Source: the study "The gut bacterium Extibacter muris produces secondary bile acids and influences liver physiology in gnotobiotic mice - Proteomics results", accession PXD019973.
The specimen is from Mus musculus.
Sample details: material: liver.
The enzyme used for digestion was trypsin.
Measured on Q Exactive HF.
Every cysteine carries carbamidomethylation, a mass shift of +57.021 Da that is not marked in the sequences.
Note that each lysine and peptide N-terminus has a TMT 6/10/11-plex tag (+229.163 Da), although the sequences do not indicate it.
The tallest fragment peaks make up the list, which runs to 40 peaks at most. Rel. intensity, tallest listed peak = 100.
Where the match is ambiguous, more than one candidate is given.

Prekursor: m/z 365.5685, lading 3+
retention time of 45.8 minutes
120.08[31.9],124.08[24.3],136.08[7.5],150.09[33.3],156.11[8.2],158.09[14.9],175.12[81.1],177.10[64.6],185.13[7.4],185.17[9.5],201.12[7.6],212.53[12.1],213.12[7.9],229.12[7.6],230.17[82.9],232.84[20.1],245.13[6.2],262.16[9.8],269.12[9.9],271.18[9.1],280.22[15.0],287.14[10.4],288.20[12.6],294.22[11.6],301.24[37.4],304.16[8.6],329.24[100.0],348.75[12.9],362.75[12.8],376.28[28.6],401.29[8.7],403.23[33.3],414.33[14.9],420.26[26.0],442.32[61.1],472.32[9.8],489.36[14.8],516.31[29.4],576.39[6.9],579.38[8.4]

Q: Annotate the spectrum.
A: 175.12 y1 +R, 304.16 y2 +E, 403.23 y3 +V, 516.31 y4 +L, 329.24 b1 +V, 442.32 b2 +I, 579.38 b3 +H, 158.09 y1-NH3, 287.14 y2-NH3, 301.24 a1, 414.33 a2, 201.12 internal VE-CO, 229.12 internal VE, 230.17 intact tag

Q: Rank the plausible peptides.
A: VIHLVER
ID confidence: 0.99

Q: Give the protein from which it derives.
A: Large proline-rich protein BAG6 (Bag6, Q9Z1R2), residues 81 to 87.

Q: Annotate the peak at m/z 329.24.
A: The ion b1 gives the peak at m/z 329.24; it corresponds to the first residue (V), charge 1+.

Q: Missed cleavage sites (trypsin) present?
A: No site was missed.